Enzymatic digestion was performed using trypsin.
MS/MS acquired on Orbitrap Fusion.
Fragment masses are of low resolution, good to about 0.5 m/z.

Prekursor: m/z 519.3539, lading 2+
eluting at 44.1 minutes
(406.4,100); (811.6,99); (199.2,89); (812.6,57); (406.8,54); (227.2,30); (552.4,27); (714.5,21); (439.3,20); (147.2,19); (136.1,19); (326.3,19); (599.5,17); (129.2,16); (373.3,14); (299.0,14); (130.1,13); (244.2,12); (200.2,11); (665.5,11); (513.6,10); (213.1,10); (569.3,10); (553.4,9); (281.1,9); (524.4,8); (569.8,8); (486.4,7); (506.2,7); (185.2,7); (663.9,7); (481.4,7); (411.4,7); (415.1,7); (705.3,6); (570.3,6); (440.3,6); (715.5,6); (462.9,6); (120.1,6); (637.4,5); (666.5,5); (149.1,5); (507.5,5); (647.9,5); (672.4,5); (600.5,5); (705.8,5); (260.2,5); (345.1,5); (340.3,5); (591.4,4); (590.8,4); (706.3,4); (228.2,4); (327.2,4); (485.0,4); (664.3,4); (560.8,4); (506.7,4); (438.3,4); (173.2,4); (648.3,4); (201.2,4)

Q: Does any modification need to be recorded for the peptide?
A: The answer is no.

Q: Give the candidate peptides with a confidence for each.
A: ILPDLILLK, 0.99

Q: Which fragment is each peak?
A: 147.2 [y1], 260.2 [y2], 373.3 [y3], 486.4 [y4], 599.5 [y5], 714.5 [y6], 811.6 [y7], 406.4 [y7^2], 462.9 [y8^2], 227.2 [b2], 439.3 [b4], 552.4 [b5], 665.5 [b6], 129.2 [y1-H2O], 199.2 [a2], 411.4 [a4], 524.4 [a5], 440.3 [b4 13C], 553.4 [b5 13C], 600.5 [y5 13C], 666.5 [b6 13C], 715.5 [y6 13C], 812.6 [y7 13C]

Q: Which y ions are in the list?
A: y1, y2, y3, y4, y5, y6, y7 and y8.

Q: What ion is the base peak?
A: The peak at m/z 406.4 comes from y7^2, that is, the last 7 residues (PDLILLK), charge 2+.